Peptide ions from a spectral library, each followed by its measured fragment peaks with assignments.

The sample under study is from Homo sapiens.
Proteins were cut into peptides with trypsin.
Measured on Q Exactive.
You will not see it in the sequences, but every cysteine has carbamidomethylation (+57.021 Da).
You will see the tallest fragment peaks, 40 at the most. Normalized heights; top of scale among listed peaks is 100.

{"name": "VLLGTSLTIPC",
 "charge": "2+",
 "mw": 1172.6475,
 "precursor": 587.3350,
 "mass_to_charge": [276.10,179.05,185.17,213.16,284.16,537.30,162.02,424.22,409.28,341.18,555.32,133.04,296.20,389.19,749.46,326.24,228.10,197.13,436.26,367.24,199.18,272.16,254.15],
 "I": [100,46,11,10,4,4,3,3,3,3,2,2,2,2,2,2,2,2,2,2,2,1,1],
 "ann": ["y_2","y_1","a_2","b_2","","","","","","","","Imm-C(cam)","","y_3","","b_3","","","","","","internal LGT","internal LGT-H2O"]}
Probability correct: 0.99

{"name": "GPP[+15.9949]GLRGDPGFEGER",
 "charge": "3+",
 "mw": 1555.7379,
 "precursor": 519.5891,
 "mass_to_charge": [127.09,120.08,701.84,612.31,791.37,299.06,544.29,155.08,158.09,175.12,171.08,167.06,361.18,272.65,431.24,344.98,595.29,242.11,766.39,143.08,186.09,693.33,694.32,112.09,115.09,490.23,149.05,540.33,101.07,102.06,748.37,239.10,359.03,440.26,645.32,326.15,499.27,177.10,325.15,374.22],
 "I": [100,58,55,47,46,40,35,32,24,24,17,17,16,16,14,9,8,8,8,7,6,6,6,6,5,5,5,5,5,5,4,4,4,4,4,4,4,4,4,4],
 "ann": ["a_2","Imm-F","y_13(2+)","internal P[+15.9949]GLRGD","y_7","","","b_2","y_1-NH3","y_1","internal P[+15.9949]G","","y_3","","","","","","b_8","internal P[+15.9949]G-CO","","y_13-NH3(2+)","y_6","Imm-R-NH3","","y_4","","","","Imm-E","b_8-H2O","","","internal P[+15.9949]GLR","y_12(2+)","","","","b_4",""]}
Probability correct: 0.90

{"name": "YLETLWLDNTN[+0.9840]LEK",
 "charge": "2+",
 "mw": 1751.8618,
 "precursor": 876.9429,
 "mass_to_charge": [136.08,249.16,277.16,159.09,504.27,834.39,326.17,1133.56,258.15,451.25,947.47,389.24,276.16,605.32,147.11,243.13,129.10,215.14,213.09,489.24,344.18,272.18,231.10,406.20,120.08,130.09,331.13],
 "I": [100,86,33,24,21,17,16,14,12,12,11,11,11,11,10,10,10,9,9,9,8,7,6,6,4,4,4],
 "ann": ["Imm-Y","a_2","b_2","Imm-W","y_4","y_7","internal LET-H2O","y_9","y_2-H2O","","y_8","y_3","y_2","y_5","y_1","internal LE","y_1-H2O","internal TL","internal ET-H2O","b_4-H2O","internal LET","","internal ET","b_3","","y_1-NH3","internal DNT"]}
Probability correct: 0.98

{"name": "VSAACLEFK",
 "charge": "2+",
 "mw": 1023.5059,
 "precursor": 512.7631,
 "mass_to_charge": [120.08,159.11,233.17,143.12,129.10,294.18,925.45,169.10,200.14,133.04,147.11,767.38,303.11,307.14,175.12,405.21,240.14,232.08,764.36,131.08,171.11,696.34,274.12,838.42,187.11,667.36,536.31,159.08,403.17,655.41,423.23,130.09,136.08,795.42,254.15,246.13,101.07,243.13,564.25,141.10],
 "I": [100,58,50,38,36,36,36,35,34,32,29,27,26,24,23,22,22,21,21,21,20,19,19,19,19,19,18,18,17,17,16,16,14,13,13,13,12,12,11,11],
 "ann": ["Imm-F","a_2","","","y_1-H2O","y_2","y_8","b_2-H2O","","Imm-C(cam)","y_1","y_6","internal AAC","","","y_3-H2O","b_3-H2O","internal AC","","internal SA-CO","","y_5","internal CL","y_7","b_2","","y_4","internal SA","internal CLE","","y_3","y_1-NH3","","","","internal CL-CO","","internal LE","",""]}
Probability correct: 0.99